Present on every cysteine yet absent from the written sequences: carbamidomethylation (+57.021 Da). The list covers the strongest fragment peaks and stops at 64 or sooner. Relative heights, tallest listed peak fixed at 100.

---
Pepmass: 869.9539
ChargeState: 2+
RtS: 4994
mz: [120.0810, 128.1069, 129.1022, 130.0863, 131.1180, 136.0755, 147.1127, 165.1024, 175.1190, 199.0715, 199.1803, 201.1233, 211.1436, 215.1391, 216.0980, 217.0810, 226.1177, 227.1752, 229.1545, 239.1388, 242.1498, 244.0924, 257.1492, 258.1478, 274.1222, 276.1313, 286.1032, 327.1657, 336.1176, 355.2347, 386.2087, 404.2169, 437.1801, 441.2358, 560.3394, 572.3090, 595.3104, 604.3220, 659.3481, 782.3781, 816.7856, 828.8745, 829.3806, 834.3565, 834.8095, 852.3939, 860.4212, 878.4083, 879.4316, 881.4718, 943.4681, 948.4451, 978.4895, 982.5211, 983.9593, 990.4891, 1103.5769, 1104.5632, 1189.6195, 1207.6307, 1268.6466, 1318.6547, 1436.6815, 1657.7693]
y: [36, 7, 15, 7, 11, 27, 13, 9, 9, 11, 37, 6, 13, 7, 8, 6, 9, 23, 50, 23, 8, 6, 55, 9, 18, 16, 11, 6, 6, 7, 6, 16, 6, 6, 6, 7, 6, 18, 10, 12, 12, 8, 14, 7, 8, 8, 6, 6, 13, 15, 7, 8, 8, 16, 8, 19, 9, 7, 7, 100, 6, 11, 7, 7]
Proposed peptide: (ac)-TLFQPQTGTYQTLAK - 80%; or anything else - 20%
Measured neutral mass: 1737.893 Da
Peak assignments: 120.08 (immonium F), 129.10 (y1-H2O), 130.09 (y1-NH3), 136.08 (immonium Y), 147.11 (y1), 201.12 (y2-NH3), 215.14 (TL internal), 226.12 (QP internal), 229.15 (a2), 239.14 (b2-H2O), 257.15 (b2), 276.13 (FQ internal), 327.17 (PQT internal), 386.21 (b3-H2O), 404.22 (b3), 441.24 (y8 2+), 560.34 (y5), 595.31 (y11-H2O 2+), 604.32 (y11 2+), 659.35 (y12-H2O 2+), 881.47 (y8), 982.52 (y9), 1189.62 (y11-H2O), 1207.63 (y11), 1318.65 (y12-NH3)

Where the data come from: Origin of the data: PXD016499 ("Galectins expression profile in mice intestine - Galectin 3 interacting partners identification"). In terms of species, the sample is from Mus musculus. The sample: strain: C57BL/6; material: jejunum enterocytes. Digestion was done with trypsin. Acquired with HCD fragmentation.